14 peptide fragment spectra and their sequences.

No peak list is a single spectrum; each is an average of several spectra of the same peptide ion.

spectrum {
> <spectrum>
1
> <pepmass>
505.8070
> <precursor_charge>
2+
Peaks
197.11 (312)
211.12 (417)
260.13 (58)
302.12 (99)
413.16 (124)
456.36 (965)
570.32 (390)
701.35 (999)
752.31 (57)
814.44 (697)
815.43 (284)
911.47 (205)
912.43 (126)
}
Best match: VPLMAVVGPK 0.90
Mods: none | Formula: C47H83N11O11S | Share of listed intensity explained: 87%
Assigned peaks: b_2 (197.11) | a_4 (413.16) | y_9^2 (456.36) | y_6 (570.32) | y_7 (701.35) | y_8 (814.44) | y_8+i (815.43) | y_9 (911.47) | y_9+i (912.43)

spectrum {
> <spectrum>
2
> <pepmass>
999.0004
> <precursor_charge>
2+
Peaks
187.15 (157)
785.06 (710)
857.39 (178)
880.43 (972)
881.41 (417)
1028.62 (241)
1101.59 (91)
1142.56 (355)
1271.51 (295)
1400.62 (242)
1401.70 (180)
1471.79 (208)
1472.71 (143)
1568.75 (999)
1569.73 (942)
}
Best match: TTILPAEEDFPAIMSSFK 0.90
Mods: none | Formula: C91H141N19O29S | Share of listed intensity explained: 89%
Assigned peaks: y_14^2 (785.06) | y_8 (880.43) | y_8+i (881.41) | y_10 (1142.56) | y_11 (1271.51) | y_12 (1400.62) | y_12+i (1401.70) | y_13 (1471.79) | y_13+i (1472.71) | y_14 (1568.75) | y_14+i (1569.73)

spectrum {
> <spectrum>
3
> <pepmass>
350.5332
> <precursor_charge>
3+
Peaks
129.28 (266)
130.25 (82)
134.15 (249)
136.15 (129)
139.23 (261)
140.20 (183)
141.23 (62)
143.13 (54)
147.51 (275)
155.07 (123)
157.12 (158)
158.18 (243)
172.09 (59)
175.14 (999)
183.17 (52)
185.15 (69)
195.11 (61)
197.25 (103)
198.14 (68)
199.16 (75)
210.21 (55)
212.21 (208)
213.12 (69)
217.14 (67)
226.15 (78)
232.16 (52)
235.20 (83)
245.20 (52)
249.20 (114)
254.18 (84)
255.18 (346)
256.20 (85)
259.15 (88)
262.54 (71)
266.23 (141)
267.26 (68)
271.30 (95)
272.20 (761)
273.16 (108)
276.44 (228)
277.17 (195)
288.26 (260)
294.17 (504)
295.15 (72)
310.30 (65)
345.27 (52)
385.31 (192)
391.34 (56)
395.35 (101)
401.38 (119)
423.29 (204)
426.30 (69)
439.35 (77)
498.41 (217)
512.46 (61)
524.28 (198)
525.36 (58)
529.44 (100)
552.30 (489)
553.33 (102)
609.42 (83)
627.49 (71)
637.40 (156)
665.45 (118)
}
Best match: RHEELIPR 0.99
Mods: none | Formula: C45H76N16O13 | Share of listed intensity explained: 47%
Assigned peaks: y_1-H2O (157.12) | y_1 (175.14) | b_3^2 (212.21) | y_2-H2O (254.18) | y_2-NH3 (255.18) | a_2 (266.23) | y_2 (272.20) | b_2 (294.17) | y_3 (385.31) | a_3 (395.35) | b_3 (423.29) | y_4 (498.41) | b_4 (552.30) | b_4+i (553.33) | y_5 (627.49) | b_5 (665.45)

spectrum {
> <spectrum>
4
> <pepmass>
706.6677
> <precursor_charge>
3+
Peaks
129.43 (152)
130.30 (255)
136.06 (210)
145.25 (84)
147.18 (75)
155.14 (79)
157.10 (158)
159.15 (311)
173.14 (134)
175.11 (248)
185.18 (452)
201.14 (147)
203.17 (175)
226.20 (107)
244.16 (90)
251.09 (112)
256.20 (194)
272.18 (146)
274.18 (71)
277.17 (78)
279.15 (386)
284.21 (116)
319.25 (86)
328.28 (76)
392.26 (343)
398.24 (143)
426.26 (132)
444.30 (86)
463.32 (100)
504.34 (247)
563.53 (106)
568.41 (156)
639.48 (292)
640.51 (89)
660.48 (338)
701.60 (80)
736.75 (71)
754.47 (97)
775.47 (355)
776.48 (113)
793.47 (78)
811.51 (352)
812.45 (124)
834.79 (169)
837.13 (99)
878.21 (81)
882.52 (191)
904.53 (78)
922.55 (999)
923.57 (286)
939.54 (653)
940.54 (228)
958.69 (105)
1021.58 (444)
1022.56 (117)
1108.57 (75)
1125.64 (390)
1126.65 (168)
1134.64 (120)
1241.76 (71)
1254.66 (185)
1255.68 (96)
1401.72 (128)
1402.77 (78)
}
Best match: TTATAAEAFEWGAGDAGINHK 0.99
Mods: none | Formula: C92H136N26O32 | Share of listed intensity explained: 55%
Assigned peaks: y_1 (147.18) | imm W (159.15) | a_2 (175.11) | b_2-H2O (185.18) | b_2 (203.17) | b_3-H2O or y_4^2 (256.20) | b_3 (274.18) | y_2 (284.21) | y_3 (398.24) | y_11^2 (563.53) | y_5 (568.41) | y_6 (639.48) | y_6+i (640.51) | y_13^2 (701.60) | y_14^2 (736.75) | y_7 (754.47) | y_8-H2O (793.47) | y_8 (811.51) | y_8+i (812.45) | y_16^2 (837.13) | y_9 (882.52) | y_10-NH3 or y_18^2 (922.55) | y_10 (939.54) | y_10+i (940.54) | y_19^2 (958.69) | y_11-NH3 (1108.57) | y_11 (1125.64) | y_11+i (1126.65) | y_12 (1254.66) | y_12+i (1255.68) | y_13 (1401.72) | y_13+i (1402.77)

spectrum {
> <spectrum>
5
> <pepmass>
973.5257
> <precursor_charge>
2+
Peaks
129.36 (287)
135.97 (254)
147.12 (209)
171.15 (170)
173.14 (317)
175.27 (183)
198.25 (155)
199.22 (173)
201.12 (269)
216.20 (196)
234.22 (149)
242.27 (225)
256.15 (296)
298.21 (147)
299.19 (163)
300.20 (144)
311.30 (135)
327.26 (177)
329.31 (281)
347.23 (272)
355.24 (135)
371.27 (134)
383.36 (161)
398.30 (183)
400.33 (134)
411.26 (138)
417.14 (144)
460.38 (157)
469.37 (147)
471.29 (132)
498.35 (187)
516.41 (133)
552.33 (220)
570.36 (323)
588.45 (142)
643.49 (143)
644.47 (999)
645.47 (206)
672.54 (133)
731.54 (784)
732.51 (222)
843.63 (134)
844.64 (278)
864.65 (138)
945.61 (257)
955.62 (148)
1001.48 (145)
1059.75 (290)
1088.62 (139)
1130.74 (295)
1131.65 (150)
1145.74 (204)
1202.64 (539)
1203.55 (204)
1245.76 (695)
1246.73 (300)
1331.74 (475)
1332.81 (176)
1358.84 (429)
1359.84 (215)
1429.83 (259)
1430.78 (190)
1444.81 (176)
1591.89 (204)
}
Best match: SLQSTAIDANTLSPSLLSK 0.99
Mods: none | Formula: C83H144N22O31 | Share of listed intensity explained: 56%
Assigned peaks: y_1 (147.12) | a_2 (173.14) | b_2 (201.12) | y_2-H2O (216.20) | y_2 (234.22) | b_3-H2O (311.30) | b_3 (329.31) | y_3 (347.23) | b_4-H2O (398.30) | y_4 (460.38) | b_6-H2O (570.36) | b_6 (588.45) | y_6 (644.47) | y_6+i (645.47) | y_7 (731.54) | y_7+i (732.51) | y_8 (844.64) | y_17-H2O^2 (864.65) | y_9 (945.61) | b_10 (1001.48) | y_10 (1059.75) | y_11 (1130.74) | y_11+i (1131.65) | y_12 (1245.76) | y_12+i (1246.73) | y_13 (1358.84) | y_13+i (1359.84) | y_14 (1429.83) | y_14+i (1430.78)

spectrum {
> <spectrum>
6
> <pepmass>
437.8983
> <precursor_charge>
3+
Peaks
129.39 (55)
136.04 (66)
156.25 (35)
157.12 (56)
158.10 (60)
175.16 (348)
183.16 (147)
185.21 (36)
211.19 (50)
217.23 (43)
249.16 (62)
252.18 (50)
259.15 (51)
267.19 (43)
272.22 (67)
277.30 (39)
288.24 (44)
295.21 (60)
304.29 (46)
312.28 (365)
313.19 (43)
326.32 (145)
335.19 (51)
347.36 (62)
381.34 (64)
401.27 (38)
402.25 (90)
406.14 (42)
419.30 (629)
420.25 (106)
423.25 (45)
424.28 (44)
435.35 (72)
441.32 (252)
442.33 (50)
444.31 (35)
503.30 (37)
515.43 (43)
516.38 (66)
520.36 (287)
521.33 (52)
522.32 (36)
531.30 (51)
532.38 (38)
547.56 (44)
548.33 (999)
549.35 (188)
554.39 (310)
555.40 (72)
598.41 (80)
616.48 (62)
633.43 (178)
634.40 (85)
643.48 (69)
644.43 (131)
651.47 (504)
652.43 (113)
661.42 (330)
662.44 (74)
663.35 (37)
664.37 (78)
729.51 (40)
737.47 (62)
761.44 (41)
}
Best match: RFDELPLEHR 0.99
Mods: none | Formula: C58H90N18O17 | Share of listed intensity explained: 71%
Assigned peaks: y_1 (175.16) | y_2-NH3 (295.21) | b_2 (304.29) | y_2 (312.28) | y_5^2 (326.32) | b_3-H2O (401.27) | b_3-NH3 (402.25) | b_3 (419.30) | b_3+i (420.25) | y_3-H2O (423.25) | y_3 (441.32) | y_3+i (442.33) | a_4 (520.36) | b_4-NH3 (531.30) | b_4 (548.33) | b_4+i (549.35) | y_4 (554.39) | y_4+i (555.40) | y_5-H2O or a_5 (633.43) | b_5-NH3 (644.43) | y_5 (651.47) | y_5+i (652.43) | b_5 (661.42) | b_5+i (662.44)

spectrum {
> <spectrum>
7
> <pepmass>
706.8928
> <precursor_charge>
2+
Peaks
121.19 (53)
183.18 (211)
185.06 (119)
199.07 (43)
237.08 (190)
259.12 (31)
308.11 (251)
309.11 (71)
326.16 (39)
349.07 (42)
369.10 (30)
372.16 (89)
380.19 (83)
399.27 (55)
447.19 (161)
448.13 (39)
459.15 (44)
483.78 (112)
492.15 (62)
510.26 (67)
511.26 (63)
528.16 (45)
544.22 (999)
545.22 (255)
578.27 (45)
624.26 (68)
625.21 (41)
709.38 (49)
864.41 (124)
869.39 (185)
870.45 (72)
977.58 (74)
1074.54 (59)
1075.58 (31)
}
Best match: SGLNSSLPLPPLAF 0.90
Mods: none | Formula: C66H105N15O19 | Share of listed intensity explained: 53%
Assigned peaks: y_2 (237.08) | b_4 (372.16) | y_4 (447.19) | y_4+i (448.13) | b_5 (459.15) | b_6-H2O (528.16) | y_5 (544.22) | y_5+i (545.22) | b_9 (869.39) | b_9+i (870.45)

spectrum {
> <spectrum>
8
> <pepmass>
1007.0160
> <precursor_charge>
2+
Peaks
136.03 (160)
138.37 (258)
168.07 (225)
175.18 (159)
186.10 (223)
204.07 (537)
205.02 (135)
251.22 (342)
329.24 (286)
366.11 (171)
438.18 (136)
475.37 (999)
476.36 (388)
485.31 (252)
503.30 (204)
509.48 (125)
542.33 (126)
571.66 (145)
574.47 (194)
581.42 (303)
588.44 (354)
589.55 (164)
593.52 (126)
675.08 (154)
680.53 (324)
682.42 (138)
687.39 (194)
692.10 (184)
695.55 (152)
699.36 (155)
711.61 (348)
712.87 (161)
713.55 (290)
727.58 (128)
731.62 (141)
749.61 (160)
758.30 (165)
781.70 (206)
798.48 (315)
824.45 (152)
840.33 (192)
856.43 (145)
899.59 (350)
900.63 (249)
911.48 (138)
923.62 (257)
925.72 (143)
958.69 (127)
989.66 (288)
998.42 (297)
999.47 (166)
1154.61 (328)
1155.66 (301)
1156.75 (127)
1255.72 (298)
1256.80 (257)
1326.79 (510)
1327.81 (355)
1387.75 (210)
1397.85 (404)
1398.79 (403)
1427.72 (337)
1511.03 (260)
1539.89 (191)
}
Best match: SSQEALAATGVSISHVPSSGK 0.99
Mods: none | Formula: C84H141N25O32 | Share of listed intensity explained: 49%
Assigned peaks: b_2 (175.18) | y_2-H2O (186.10) | y_2 (204.07) | y_5 (475.37) | y_5+i (476.36) | b_5-H2O (485.31) | b_5 (503.30) | y_6 (574.47) | a_6 (588.44) | b_7 (687.39) | y_15^2 (699.36) | y_7 (711.61) | b_8 (758.30) | y_8 (798.48) | y_9 (911.48) | y_12 (1154.61) | y_12+i (1155.66) | y_13 (1255.72) | y_13+i (1256.80) | y_14 (1326.79) | y_14+i (1327.81) | y_15 (1397.85) | y_15+i (1398.79) | y_16 (1511.03)

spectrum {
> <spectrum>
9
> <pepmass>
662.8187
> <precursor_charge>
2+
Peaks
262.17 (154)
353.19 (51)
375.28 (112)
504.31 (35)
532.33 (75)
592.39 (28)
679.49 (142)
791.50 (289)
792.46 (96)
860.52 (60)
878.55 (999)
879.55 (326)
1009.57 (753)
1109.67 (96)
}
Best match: TDVMSISESLDK 0.90
Mods: none | Formula: C54H93N13O23S | Share of listed intensity explained: 87%
Assigned peaks: y_2 (262.17) | y_3 (375.28) | y_7 (791.50) | y_7+i (792.46) | y_8-H2O (860.52) | y_8 (878.55) | y_8+i (879.55) | y_9 (1009.57)

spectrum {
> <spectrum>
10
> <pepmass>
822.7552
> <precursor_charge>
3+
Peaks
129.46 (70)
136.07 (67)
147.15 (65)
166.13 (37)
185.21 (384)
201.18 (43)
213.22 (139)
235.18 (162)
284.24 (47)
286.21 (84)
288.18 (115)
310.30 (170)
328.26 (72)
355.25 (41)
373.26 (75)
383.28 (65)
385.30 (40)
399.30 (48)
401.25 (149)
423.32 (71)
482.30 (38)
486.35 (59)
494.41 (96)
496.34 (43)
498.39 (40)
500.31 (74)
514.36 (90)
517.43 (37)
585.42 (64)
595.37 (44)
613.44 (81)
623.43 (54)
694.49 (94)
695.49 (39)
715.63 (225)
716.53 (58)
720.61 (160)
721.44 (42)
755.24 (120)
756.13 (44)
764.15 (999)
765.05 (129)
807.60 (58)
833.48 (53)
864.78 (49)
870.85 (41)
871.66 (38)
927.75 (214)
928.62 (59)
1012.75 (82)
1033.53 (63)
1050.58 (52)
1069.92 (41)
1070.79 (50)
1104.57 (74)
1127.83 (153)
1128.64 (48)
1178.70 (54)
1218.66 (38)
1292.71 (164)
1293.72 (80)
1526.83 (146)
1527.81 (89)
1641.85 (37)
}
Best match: VLDN[Deamidated]GILVDPHNQNEIAEALYK 0.99
Mods: deamidation on N4 | Formula: C109H172N28O37 | Share of listed intensity explained: 64%
Assigned peaks: imm Y (136.07) | y_1 (147.15) | a_2 (185.21) | b_2 (213.22) | y_2 (310.30) | b_3 (328.26) | y_3 (423.32) | b_5-H2O (482.30) | y_4 (494.41) | b_5 (500.31) | a_6 (585.42) | b_6-H2O (595.37) | b_6 (613.44) | y_5 (623.43) | y_6 (694.49) | y_6+i (695.49) | y_12^2 (715.63) | y_13-H2O^2 (755.24) | y_13^2 (764.15) | y_16^2 (927.75) | y_18^2 (1012.75) | y_9-NH3 (1033.53) | y_9 (1050.58) | y_20^2 (1127.83) | y_10 (1178.70) | y_11 (1292.71) | y_11+i (1293.72) | y_13 (1526.83) | y_13+i (1527.81)

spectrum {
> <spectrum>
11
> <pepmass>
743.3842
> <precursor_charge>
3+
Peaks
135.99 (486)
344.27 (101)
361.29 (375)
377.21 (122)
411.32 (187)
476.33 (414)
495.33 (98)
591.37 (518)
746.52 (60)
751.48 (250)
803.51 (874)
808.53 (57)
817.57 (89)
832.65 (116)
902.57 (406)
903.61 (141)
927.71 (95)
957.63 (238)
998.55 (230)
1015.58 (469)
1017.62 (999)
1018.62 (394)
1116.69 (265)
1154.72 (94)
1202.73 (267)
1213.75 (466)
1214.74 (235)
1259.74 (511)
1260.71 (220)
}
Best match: VC[Carbamidomethyl]HGILATYPVDVVLDDVSR 0.90
Mods: carbamidomethylation on C2 | Formula: C98H158N26O31S | Share of listed intensity explained: 75%
Assigned peaks: imm Y (135.99) | y_3-NH3 (344.27) | y_3 (361.29) | y_4 (476.33) | y_5 (591.37) | b_7 (751.48) | y_7 (803.51) | y_8 (902.57) | y_8+i (903.61) | b_9-NH3 (998.55) | b_9 (1015.58) | y_9 (1017.62) | y_9+i (1018.62) | y_10 (1116.69) | y_11 (1213.75) | y_11+i (1214.74)

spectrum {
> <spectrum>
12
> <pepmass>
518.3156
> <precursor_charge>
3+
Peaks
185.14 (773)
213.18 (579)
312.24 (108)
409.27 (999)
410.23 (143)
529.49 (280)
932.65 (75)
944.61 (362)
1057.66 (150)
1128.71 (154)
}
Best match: VLVLALGDLHIPHR 0.90
Mods: none | Formula: C72H121N21O17 | Share of listed intensity explained: 98%
Assigned peaks: a_2 (185.14) | b_2 (213.18) | y_2 or b_3 (312.24) | y_3 (409.27) | y_3+i (410.23) | y_9^2 (529.49) | y_8 (944.61) | y_9 (1057.66) | y_10 (1128.71)

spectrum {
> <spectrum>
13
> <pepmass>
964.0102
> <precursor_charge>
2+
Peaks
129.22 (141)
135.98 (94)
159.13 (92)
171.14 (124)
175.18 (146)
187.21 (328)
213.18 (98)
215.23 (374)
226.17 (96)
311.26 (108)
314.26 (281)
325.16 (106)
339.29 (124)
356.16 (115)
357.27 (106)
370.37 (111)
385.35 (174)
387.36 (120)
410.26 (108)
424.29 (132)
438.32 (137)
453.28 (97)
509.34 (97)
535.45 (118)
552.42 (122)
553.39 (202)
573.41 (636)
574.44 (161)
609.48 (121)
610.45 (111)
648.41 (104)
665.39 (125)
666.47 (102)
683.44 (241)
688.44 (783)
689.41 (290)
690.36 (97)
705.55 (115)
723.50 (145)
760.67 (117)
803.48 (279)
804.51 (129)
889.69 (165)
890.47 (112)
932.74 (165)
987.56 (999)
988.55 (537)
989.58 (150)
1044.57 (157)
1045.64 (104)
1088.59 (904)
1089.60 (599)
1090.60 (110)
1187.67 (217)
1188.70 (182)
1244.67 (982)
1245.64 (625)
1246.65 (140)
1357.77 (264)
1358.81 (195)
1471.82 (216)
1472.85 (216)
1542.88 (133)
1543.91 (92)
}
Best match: TIVAANLGVTPSN[Deamidated]DGEVIR 0.99
Mods: deamidation on N13 | Formula: C82H139N23O30 | Share of listed intensity explained: 76%
Assigned peaks: y_1 (175.18) | a_2 (187.21) | b_2 (215.23) | b_3 (314.26) | y_3-NH3 (370.37) | b_4 (385.35) | y_3 (387.36) | b_5-H2O (438.32) | b_6-H2O (552.42) | b_6-NH3 (553.39) | y_5 (573.41) | y_5+i (574.44) | b_7-H2O (665.39) | b_7 (683.44) | y_6 (688.44) | y_6+i (689.41) | b_8-NH3 (723.50) | y_7 (803.48) | y_7+i (804.51) | y_8 (890.47) | y_9 (987.56) | y_9+i (988.55) | y_10 (1088.59) | y_10+i (1089.60) | y_11 (1187.67) | y_11+i (1188.70) | y_12 (1244.67) | y_12+i (1245.64) | y_13 (1357.77) | y_13+i (1358.81) | y_14 (1471.82) | y_14+i (1472.85) | y_15 (1542.88) | y_15+i (1543.91)

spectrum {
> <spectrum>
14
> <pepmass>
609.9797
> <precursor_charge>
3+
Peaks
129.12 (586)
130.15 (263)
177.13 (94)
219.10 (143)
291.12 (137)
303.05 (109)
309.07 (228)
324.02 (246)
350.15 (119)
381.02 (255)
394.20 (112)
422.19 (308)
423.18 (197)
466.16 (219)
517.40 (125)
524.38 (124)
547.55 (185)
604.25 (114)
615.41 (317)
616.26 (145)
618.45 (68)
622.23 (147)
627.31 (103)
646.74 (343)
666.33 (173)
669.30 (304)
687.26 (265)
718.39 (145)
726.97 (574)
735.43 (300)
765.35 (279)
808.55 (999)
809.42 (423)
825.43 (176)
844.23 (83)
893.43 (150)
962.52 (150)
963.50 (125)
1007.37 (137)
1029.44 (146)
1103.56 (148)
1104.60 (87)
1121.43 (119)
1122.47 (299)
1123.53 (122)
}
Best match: VLYC[Carbamidomethyl]GIC[Carbamidomethyl]HTDLHVIK 0.99
Mods: carbamidomethylation on C4 and carbamidomethylation on C7 | Formula: C81H130N22O22S2 | Share of listed intensity explained: 38%
Assigned peaks: y_1-H2O (129.12) | parent-H2O^3 (604.25) | y_10^2 (618.45) | y_11^2 (646.74) | y_12^2 (726.97) | b_12^2 (735.43) | y_13^2 (808.55) | y_7 (825.43) | y_8 (962.52) | y_9 (1122.47) | y_9+i (1123.53)

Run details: The sample was prepared from Zea mays. Peptide fragmentation: HCD. Expect fragment mass errors of up to 0.5 m/z.